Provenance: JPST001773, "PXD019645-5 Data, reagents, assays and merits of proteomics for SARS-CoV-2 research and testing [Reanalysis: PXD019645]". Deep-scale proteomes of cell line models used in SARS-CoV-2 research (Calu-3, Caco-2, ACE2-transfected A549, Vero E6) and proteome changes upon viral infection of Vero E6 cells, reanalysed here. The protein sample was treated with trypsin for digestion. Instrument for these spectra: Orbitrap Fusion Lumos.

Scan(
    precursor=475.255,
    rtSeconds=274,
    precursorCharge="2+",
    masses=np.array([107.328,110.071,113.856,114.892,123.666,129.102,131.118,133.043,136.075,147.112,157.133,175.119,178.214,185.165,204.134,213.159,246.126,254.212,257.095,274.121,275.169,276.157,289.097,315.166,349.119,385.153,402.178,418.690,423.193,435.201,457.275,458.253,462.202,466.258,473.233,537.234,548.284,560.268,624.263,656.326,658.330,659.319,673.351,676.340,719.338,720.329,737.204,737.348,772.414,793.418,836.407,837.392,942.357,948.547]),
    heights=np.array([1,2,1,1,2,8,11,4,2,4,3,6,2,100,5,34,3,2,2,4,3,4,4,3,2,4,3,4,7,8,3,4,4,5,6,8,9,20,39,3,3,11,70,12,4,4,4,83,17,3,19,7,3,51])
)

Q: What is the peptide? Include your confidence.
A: IVLSNM(+15.99)EK [confident]

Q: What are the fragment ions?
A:
a2	185.165
y6	737.348
y6-CH4SO	673.351
y5	624.263
b2	213.159
y5-CH4SO	560.268
y7	836.407
y7-CH4SO	772.414
y4	537.234
y1-H2O	129.102
y3	423.193
y4-CH4SO	473.233
internal LSNM(+15.99)	462.202
y6-H2O	719.338
y6-NH3	720.329
y2	276.157
y1	147.112
internal LSN	315.166
internal SNM(+15.99)	349.119

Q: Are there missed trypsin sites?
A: None.

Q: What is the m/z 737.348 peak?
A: The peak at m/z 737.348 is the ion y6, which here means the last 6 residues (LSNMEK), charge 1+.